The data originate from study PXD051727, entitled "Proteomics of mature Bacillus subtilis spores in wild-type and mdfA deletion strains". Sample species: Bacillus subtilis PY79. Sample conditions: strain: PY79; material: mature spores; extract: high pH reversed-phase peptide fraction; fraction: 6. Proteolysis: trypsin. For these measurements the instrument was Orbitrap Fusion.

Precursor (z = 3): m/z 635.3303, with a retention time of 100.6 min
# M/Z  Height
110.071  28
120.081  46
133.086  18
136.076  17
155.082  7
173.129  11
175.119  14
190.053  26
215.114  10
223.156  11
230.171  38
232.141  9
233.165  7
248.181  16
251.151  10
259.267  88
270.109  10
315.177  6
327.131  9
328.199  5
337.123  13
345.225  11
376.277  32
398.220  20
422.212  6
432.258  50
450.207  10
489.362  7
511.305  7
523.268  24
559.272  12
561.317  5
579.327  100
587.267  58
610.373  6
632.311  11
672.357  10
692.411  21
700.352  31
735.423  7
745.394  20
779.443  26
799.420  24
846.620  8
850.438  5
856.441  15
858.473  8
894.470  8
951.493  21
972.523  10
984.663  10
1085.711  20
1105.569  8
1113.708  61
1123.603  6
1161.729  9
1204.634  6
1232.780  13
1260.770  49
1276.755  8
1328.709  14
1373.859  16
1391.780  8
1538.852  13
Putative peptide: (ac)-M(ox)FIHIVGPGDSLFSIGR (prob. 0.99)
Elemental formula: C87H134N22O24S | Calculated mass: 1902.9662 Da | Share of listed intensity explained: 56% | Bond coverage: 16 of 16 | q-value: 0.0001 | Protein match: Putative sporulation-specific glycosylase YdhD (ydhD, O05495) | Order not fixed by the main ion series: none
Fragment ions: {"y(1)": 175.119, "y(2)": 232.141, "y(3)": 345.225, "y(4)": 432.258, "y(5)": 579.327, "y(6)": 692.411, "y(7)": 779.443, "y(8)": 894.470, "y(9)": 951.493, "y(11)": 1105.569, "y(12)": 1204.634, "b(1)": 190.053, "b(2)": 337.123, "b(3)": 450.207, "b(4)": 587.267, "b(5)": 700.352, "b(6)": 799.420, "b(7)": 856.441, "y(2)-NH3": 215.114, "y(3)-NH3": 328.199, "y(5)-H2O": 561.317, "b(4)-CH4SO": 523.268, "b(6)-CH4SO": 735.423, "a(3)": 422.212, "a(4)": 559.272, "a(5)": 672.357, "int. GP": 155.082, "int. IH-CO": 223.156, "int. IH": 251.151, "int. PGD": 270.109, "int. GPGD": 327.131, "int. FIH": 398.220, "int. FIHI": 511.305, "imm(H)": 110.071, "imm(F)": 120.081}